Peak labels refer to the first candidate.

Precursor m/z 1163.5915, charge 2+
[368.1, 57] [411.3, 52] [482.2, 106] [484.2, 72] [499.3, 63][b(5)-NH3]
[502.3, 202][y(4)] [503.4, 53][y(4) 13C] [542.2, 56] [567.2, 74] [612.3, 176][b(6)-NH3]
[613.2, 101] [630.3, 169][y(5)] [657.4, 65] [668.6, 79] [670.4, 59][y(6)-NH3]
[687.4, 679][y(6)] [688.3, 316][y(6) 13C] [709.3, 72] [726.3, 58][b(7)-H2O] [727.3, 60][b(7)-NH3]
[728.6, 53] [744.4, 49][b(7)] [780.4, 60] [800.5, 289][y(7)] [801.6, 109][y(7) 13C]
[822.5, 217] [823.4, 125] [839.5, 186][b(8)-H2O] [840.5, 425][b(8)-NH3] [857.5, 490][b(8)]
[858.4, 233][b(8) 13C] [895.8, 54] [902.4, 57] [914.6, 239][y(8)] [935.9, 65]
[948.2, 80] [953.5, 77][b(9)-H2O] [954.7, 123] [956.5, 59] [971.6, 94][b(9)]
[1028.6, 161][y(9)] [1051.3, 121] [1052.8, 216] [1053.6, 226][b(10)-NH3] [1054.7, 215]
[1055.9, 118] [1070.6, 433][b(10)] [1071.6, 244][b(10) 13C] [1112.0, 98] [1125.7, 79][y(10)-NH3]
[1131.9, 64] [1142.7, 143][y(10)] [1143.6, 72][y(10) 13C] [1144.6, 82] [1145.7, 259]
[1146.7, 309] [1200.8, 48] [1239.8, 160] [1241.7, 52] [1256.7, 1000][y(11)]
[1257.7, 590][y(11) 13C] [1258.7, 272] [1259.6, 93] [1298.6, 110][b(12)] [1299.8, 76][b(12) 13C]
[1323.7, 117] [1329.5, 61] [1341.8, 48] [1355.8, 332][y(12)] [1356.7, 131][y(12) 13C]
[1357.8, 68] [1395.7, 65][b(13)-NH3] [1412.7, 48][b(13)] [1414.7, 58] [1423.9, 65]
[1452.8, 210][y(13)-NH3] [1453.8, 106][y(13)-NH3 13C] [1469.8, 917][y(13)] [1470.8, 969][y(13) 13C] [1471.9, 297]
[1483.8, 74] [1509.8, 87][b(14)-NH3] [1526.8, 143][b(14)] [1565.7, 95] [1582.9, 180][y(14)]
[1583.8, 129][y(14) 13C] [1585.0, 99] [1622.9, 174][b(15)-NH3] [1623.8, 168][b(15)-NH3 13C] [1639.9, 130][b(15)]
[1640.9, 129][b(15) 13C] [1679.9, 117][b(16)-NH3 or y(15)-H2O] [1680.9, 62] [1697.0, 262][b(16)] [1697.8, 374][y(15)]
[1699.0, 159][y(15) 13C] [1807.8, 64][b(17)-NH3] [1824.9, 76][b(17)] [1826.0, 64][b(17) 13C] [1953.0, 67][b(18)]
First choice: SLNSNIN[Deamidated]INVNNNNIGQQQVK, about even or SLN[Deamidated]SNININVNNNNIGQQQVK, less likely or SLNSN[Deamidated]ININVNNNNIGQQQVK, less likely
Species: Saccharomyces cerevisiae

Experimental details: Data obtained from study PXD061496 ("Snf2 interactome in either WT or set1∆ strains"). The sample derives from Saccharomyces cerevisiae. Sample conditions: material: Snf2-GFP affinity purification; extract: GFP nanobody pull-down, in-gel trypsin digest. Proteins were cut into peptides with trypsin. Instrument | Orbitrap Fusion. Low-resolution MS/MS; allow 0.5 m/z on fragment masses.